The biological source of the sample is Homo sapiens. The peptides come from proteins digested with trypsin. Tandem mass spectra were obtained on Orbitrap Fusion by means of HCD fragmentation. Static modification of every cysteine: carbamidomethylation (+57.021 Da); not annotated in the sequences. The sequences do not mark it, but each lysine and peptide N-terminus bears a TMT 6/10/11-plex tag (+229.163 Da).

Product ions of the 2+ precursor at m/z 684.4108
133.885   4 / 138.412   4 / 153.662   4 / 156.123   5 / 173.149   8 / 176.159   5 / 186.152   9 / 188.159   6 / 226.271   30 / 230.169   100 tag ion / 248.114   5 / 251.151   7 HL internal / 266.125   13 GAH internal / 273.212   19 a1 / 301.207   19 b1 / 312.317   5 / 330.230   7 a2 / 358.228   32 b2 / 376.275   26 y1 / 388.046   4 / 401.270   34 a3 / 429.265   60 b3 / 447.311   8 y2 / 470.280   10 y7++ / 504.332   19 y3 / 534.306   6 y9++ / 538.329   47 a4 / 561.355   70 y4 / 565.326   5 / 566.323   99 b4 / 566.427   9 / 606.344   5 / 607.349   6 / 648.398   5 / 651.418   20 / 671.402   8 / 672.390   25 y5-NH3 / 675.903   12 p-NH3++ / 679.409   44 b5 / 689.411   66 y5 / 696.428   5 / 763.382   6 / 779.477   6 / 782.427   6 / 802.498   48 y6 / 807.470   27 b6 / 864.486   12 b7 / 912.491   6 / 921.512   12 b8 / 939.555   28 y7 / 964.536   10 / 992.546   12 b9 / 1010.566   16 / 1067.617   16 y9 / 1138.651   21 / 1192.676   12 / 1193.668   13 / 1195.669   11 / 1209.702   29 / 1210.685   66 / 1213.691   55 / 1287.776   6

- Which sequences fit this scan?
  {"AGAHLQGGAK": 0.99}

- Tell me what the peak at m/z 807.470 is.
  The peak at m/z 807.470 belongs to b6, i.e. the first 6 residues (AGAHLQ), charge 1+.